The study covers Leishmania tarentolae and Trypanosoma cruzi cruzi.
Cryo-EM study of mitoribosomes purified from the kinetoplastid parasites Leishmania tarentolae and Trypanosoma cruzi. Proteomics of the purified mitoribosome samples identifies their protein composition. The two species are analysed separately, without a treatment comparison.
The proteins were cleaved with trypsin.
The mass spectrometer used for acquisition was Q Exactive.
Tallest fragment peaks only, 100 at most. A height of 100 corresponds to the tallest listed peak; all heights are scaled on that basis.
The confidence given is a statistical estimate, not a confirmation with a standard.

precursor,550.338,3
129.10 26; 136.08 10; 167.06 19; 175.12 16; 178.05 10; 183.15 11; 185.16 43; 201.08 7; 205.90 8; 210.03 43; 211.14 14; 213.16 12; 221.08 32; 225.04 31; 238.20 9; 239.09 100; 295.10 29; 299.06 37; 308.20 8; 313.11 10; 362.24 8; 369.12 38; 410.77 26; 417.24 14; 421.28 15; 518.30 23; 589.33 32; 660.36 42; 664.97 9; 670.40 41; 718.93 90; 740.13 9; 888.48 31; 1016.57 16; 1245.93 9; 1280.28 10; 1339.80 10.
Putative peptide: VLPPLLKEVAATLER, 99%
PTMs: none; Formula: C76H133N19O21; Share of listed intensity explained: 46%; Backbone bonds with an ion: 9 of 14
Annotated peaks: y1 = 175.12; int LP-28 = 183.15; a2 = 185.16; int LP = 211.14; b2 = 213.16; int LPP = 308.20; y3 = 417.24; int LPPL = 421.28; y4 = 518.30; y5 = 589.33; y6 = 660.36; y12(2+) = 670.40; y13(2+) = 718.93; y8 = 888.48; y9 = 1016.57; y12 = 1339.80